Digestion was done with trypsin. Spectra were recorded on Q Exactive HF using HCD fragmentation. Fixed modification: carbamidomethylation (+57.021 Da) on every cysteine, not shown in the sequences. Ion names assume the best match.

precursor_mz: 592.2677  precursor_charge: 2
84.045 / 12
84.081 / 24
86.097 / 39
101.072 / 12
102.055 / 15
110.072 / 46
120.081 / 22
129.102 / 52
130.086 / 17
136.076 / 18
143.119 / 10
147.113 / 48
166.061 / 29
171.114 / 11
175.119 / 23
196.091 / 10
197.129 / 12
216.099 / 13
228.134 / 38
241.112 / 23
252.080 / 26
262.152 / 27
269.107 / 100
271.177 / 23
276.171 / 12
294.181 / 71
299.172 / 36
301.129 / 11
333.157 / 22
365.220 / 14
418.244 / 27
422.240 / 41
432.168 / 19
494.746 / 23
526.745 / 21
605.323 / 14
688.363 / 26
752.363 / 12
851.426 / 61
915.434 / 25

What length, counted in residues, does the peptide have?
9 residues in total.

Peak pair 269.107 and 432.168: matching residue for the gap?
The gap equals 163.061 and corresponds to tyrosine (Y), which has a residue mass of 163.063.

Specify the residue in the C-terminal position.
Arginine, symbol R.

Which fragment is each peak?
| m/z | ion |
|---|---|
| 175.119 | y1 |
| 262.152 | y2 |
| 605.323 | y5 |
| 752.363 | y6 |
| 915.434 | y7 |
| 526.745 | y8++ |
| 269.107 | b2 |
| 432.168 | b3 |
| 688.363 | y6-CH4SO |
| 851.426 | y7-CH4SO |
| 494.746 | y8-CH4SO++ |
| 241.112 | a2 |
| 84.045 | E-H2O immonium |
| 86.097 | L/I immonium |
| 102.055 | E immonium |
| 110.072 | H immonium |
| 136.076 | Y immonium |

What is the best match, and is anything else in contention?
MHYM(+15.99)LTESR, probability 0.99

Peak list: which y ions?
y1, y2, y5, y6, y7 and y8.

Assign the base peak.
m/z 269.107 corresponds to b2, i.e. the first 2 residues (MH), charge 1+.